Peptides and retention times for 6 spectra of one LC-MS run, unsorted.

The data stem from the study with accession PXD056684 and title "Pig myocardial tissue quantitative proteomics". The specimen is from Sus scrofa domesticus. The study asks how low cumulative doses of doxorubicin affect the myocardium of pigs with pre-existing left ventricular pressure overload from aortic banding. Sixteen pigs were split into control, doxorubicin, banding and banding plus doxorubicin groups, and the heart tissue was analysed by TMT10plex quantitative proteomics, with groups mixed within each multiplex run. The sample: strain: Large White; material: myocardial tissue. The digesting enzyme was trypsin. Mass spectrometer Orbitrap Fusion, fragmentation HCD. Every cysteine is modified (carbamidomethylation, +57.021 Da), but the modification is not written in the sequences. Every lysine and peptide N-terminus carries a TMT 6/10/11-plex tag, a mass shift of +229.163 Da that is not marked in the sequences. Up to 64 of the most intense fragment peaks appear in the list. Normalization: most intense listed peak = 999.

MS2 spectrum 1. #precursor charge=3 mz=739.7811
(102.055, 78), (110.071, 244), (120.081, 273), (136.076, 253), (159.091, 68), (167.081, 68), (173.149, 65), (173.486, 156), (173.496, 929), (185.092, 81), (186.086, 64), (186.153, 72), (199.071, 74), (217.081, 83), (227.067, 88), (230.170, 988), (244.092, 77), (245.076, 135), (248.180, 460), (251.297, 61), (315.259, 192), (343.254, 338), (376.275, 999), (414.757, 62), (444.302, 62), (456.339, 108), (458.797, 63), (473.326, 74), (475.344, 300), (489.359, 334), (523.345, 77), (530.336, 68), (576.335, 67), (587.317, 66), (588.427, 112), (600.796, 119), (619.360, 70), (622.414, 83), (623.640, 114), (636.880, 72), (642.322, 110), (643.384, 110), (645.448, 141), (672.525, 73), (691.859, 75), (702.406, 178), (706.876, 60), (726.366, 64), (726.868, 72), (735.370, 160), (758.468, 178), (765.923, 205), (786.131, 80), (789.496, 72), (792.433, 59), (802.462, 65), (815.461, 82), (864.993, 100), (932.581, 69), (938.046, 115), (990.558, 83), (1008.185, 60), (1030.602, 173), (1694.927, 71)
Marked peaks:
y1 +K: 376.275
y2 +L: 489.359
y3 +V: 588.427
y6 +MNV: 932.581
y9^2+ +KPE: 758.468
y12^2+ +LMD: 938.046
b1 +I: 343.254
b2 +L: 456.339
b4 +MD: 702.406
b5^2+ +K: 530.336
b7^2+ +PE: 643.384
b9^2+ +MN: 765.923
b10^2+ +V: 815.461
b11^2+ +V: 864.993
a1: 315.259
imm E: 102.055
whole tag: 230.170
Proposed peptides:
1. ILMDKPEMNVVLK [99%]
Eluted at 166.1 min

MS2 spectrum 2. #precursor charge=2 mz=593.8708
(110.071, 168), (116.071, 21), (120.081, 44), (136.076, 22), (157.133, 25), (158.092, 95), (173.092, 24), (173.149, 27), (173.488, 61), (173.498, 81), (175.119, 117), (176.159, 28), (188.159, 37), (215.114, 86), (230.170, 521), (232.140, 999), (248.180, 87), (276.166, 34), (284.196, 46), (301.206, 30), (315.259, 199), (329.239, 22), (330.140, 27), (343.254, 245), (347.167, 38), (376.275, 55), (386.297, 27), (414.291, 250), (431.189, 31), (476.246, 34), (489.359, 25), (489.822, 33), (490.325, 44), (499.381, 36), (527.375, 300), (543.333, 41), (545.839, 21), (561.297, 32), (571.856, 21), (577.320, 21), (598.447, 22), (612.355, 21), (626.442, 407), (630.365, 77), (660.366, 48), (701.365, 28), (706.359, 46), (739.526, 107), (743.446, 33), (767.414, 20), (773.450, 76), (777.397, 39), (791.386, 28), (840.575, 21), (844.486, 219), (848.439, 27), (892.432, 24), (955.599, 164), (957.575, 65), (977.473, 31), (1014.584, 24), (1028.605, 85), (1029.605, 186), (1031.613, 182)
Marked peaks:
y1 +R: 175.119
y2 +G: 232.140
y3 +D: 347.167
y5 +IT: 561.297
y6 +V: 660.366
y7 +L: 773.450
y8 +A: 844.486
b1 +I: 343.254
b2 +A: 414.291
b3 +L: 527.375
b4 +V: 626.442
b5 +I: 739.526
b6 +T: 840.575
b7 +D: 955.599
y1-NH3: 158.092
y2-NH3: 215.114
y3-NH3: 330.140
y4-NH3: 431.189
a1: 315.259
a2: 386.297
a3: 499.381
a4: 598.447
int ALV: 284.196
whole tag: 230.170
Proposed peptides:
1. IALVITDGR [99%]
Eluted at 118.8 min

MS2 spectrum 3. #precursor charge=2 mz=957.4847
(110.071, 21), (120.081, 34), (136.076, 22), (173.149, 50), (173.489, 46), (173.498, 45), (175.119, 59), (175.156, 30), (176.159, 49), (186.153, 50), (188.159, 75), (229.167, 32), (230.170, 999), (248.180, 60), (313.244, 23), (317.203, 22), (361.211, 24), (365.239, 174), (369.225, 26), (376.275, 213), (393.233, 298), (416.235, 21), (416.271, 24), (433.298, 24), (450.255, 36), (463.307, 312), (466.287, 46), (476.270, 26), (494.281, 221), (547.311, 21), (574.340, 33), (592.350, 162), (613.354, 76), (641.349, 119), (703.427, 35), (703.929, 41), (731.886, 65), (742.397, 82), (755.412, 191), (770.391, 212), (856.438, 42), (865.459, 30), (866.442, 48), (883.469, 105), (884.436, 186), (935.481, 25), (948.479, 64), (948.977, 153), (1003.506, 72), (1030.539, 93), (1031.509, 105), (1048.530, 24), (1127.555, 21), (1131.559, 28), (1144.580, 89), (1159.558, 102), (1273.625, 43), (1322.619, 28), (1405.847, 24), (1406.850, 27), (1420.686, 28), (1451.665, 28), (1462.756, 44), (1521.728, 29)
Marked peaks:
y1 +K: 376.275
y2 +S: 463.307
y3 +E: 592.350
y4 +Y: 755.412
y5 +Q: 883.469
y6 +F: 1030.539
y7 +N: 1144.580
y8 +E: 1273.625
y9 +F: 1420.686
y10 +T: 1521.728
b1 +Y: 393.233
b2 +T: 494.281
b3 +F: 641.349
b4 +E: 770.391
b5 +N: 884.436
b6 +F: 1031.509
b7 +Q: 1159.558
b8 +Y: 1322.619
b9 +E: 1451.665
y3-H2O: 574.340
y5-H2O: 865.459
y5-NH3: 866.442
y7-NH3: 1127.555
b2-H2O: 476.270
a1: 365.239
a2: 466.287
a3: 613.354
a4: 742.397
a5: 856.438
a6: 1003.506
a7: 1131.559
prec-H2O^2+: 948.479
prec-NH3^2+: 948.977
imm F: 120.081
imm Y: 136.076
whole tag: 230.170
Proposed peptides:
1. YTFENFQYESK [99%]
Eluted at 121.6 min

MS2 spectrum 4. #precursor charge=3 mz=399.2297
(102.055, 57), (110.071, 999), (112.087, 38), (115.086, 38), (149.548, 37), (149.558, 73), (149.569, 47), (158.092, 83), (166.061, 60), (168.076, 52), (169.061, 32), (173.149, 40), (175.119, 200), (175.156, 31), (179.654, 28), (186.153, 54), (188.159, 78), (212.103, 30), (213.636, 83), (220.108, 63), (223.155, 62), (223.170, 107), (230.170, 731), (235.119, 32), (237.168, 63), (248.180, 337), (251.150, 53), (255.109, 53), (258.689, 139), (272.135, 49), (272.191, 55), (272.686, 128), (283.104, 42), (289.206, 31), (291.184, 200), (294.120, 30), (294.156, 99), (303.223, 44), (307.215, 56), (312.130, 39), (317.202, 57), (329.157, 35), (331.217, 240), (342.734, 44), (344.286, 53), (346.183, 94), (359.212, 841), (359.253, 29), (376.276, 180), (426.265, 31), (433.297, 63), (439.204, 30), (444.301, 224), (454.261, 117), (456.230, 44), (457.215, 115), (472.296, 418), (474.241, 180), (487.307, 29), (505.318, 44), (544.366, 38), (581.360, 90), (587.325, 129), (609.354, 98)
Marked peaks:
y1 +R: 175.119
y3 +GN: 346.183
y4 +Q: 474.241
y5 +I: 587.325
b1 +E: 359.212
b2 +L: 472.296
b3 +H: 609.354
b6^2+ +IQG: 454.261
y1-NH3: 158.092
y2-NH3: 272.135
y3-NH3: 329.157
y4-H2O: 456.230
y4-NH3: 457.215
a1: 331.217
a2: 444.301
a3: 581.360
int LH-CO: 223.155
int LH: 251.150
imm E: 102.055
imm H: 110.071
imm R-NH3: 112.087
whole tag: 230.170
Proposed peptides:
1. ELHIQGNR [98%]
Eluted at 19.8 min

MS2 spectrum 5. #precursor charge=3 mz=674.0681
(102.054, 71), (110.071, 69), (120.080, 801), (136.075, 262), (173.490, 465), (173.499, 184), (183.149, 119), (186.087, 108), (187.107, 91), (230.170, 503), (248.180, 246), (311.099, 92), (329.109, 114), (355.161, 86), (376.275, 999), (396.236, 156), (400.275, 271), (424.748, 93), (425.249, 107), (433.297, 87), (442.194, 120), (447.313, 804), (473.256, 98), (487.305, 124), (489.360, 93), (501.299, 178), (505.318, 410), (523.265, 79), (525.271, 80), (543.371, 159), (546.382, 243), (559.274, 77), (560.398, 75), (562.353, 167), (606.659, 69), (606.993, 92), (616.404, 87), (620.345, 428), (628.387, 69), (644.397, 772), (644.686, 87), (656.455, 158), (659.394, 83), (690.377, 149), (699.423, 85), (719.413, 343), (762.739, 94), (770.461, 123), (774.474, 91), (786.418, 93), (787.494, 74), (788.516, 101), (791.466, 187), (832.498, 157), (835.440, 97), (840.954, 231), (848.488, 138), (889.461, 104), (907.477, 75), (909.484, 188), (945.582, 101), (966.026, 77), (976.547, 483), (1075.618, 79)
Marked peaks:
y1 +K: 376.275
y2 +E: 505.318
y3 +D: 620.345
y4 +V: 719.413
y5 +L: 832.498
y6 +L: 945.582
b2 +GL: 400.275
b4 +PF: 644.397
b5 +F: 791.466
b6 +G: 848.488
b7 +Q: 976.547
b8 +V: 1075.618
y2-H2O: 487.305
a4: 616.404
int GQ: 186.087
imm E: 102.054
imm F: 120.080
whole tag: 230.170
Proposed peptides:
1. GLPFFGQVLLVDEK [99%]
Eluted at 266.5 min

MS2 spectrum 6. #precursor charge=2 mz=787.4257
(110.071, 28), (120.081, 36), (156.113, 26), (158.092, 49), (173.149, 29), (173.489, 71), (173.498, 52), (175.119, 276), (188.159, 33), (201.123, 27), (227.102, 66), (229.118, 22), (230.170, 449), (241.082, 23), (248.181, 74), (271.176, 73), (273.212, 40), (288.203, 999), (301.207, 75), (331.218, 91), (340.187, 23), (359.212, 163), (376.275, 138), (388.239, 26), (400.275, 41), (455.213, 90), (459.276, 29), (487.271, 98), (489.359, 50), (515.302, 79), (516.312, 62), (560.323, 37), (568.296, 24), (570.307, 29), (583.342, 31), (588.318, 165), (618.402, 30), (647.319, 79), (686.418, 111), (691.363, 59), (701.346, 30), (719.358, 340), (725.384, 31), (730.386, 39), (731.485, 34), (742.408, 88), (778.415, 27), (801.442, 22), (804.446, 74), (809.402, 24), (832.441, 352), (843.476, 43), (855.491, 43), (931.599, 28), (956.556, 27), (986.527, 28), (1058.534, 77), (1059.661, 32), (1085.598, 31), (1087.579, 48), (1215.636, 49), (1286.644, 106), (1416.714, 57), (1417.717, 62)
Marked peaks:
y1 +R: 175.119
y2 +L: 288.203
y4 +LD: 516.312
y6 +PE: 742.408
y7 +L: 855.491
y8 +M: 986.527
y9 +T: 1087.579
y10 +Q: 1215.636
b1 +E: 359.212
b2 +Q: 487.271
b3 +T: 588.318
b4 +M: 719.358
b5 +L: 832.441
b7 +PE: 1058.534
b9 +LD: 1286.644
y1-NH3: 158.092
y2-NH3: 271.176
y6-NH3: 725.384
b3-H2O: 570.307
b4-H2O: 701.346
a1: 331.218
a2: 459.276
a3: 560.323
a4: 691.363
a5: 804.446
prec-H2O^2+: 778.415
int LD-CO: 201.123
int PE: 227.102
int LD: 229.118
int LPE: 340.187
int PELD: 455.213
int PELDL: 568.296
whole tag: 230.170
Proposed peptides:
1. EQTMLPELDLR [99%]
Eluted at 144.5 min